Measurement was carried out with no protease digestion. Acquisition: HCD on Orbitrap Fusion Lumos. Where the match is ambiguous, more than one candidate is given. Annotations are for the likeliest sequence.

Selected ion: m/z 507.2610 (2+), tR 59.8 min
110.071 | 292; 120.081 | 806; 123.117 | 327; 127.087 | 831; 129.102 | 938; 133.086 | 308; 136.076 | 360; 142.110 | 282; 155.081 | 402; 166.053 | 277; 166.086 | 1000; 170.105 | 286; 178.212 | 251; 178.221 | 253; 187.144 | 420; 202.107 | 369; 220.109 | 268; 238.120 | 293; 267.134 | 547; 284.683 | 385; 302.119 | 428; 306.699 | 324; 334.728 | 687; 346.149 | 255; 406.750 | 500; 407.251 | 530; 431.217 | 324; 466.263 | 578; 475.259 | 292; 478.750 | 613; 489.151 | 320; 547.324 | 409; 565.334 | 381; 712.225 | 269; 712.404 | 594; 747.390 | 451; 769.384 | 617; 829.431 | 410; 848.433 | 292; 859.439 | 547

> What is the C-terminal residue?
Phenylalanine (F)

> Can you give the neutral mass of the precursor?
1012.507 Da, i.e. (m/z − 1.00728) × 2.

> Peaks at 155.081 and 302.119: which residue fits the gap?
Subtraction gives 147.038, which matches the residue mass of methionine (M) with oxidation (147.035).

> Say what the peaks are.
166.09  y1
267.13  y2
466.26  y4
565.33  y5
712.40  y6
859.44  y7
478.75  y8++
155.08  b2
302.12  b3
747.39  b7
848.43  b8
547.32  y5-H2O
238.12  b3-CH4SO
127.09  a2
475.26  p-CH4SO++
120.08  imm. F

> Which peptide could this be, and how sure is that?
GPM[+15.9949]FVKATF - 0.99

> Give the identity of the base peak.
m/z 166.086 is due to y1, that is, the last residue (F), charge 1+.

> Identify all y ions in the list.
y1, y2, y4, y5, y6, y7 and y8.